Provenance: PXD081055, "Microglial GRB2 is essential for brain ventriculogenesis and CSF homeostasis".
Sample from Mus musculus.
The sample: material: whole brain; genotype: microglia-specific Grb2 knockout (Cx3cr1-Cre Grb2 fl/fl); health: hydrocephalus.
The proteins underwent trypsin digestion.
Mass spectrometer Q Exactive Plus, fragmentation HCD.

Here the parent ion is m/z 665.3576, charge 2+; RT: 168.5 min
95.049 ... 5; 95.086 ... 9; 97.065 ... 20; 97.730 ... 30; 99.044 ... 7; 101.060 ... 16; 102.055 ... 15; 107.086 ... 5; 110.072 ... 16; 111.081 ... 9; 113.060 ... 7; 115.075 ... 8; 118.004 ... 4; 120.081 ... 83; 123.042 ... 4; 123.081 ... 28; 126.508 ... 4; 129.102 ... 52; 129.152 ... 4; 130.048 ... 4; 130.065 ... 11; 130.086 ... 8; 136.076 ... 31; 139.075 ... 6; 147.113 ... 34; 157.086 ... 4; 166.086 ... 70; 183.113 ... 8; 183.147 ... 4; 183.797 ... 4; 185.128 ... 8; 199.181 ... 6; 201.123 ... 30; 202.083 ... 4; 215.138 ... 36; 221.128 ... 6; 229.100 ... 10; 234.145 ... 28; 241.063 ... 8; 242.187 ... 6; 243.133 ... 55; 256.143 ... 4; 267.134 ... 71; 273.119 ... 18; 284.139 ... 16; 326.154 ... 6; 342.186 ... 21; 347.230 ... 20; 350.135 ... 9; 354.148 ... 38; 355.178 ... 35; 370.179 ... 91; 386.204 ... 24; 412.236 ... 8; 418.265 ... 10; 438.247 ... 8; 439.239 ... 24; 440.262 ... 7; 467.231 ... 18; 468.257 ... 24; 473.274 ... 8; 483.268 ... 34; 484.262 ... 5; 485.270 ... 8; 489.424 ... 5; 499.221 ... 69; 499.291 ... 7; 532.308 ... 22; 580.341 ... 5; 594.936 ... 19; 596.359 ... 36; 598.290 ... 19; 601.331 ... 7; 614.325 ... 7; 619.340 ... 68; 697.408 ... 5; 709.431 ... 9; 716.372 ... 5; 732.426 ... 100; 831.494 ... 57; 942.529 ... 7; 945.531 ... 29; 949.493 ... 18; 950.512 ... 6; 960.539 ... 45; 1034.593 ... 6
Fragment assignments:
* 102.06 = imm. E
* 129.10 = y1-H2O+
* 130.09 = y1-NH3+
* 147.11 = y1+
* 229.10 = a2+
* 234.15 = y2+
* 273.12 = SNA internal
* 342.19 = a3+
* 347.23 = y3+
* 370.18 = b3+
* 386.20 = LSNA internal
* 418.27 = y4+
* 499.22 = b4+
* 532.31 = y5+
* 598.29 = b5+
* 601.33 = y6-H2O+
* 619.34 = y6+
* 732.43 = y7+
* 831.49 = y8+
* 942.53 = y9-H2O+
* 960.54 = y9+
Peptide: C[Pyro-carbamidomethyl]IIEVLSNALSK
ID confidence: 0.70
Observed mass: 1328.701 Da